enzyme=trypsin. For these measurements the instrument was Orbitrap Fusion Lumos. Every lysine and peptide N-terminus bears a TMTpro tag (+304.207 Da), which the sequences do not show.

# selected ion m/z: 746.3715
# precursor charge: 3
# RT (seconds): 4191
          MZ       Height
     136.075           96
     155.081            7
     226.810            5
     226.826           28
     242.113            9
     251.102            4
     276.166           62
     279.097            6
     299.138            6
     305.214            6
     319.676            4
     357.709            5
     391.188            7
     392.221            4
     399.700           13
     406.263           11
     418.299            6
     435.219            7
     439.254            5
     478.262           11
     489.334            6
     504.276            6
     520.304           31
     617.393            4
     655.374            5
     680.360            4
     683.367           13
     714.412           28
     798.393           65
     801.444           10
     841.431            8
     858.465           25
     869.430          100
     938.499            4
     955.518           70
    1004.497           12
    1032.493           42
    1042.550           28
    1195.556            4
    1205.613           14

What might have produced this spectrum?
TNYDAYYSPGSPLLDTR - 99%

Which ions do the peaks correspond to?
136.075,immonium Y
155.081,PG internal
242.113,SPG internal
251.102,YS internal
276.166,y2
279.097,YD internal
305.214,whole tag
357.709,y6^2
391.188,y3
392.221,y7-H2O^2
406.263,b1
439.254,PLLD internal
478.262,y9^2
504.276,y4
520.304,b2
655.374,a3
683.367,b3
714.412,y6
798.393,b4
801.444,y7
841.431,y8-NH3
858.465,y8
869.430,b5
938.499,y9-NH3
955.518,y9
1004.497,a6
1032.493,b6
1042.550,y10
1195.556,b7
1205.613,y11

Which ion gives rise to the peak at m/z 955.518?
m/z 955.518 is y9: the last 9 residues (PGSPLLDTR), charge 1+.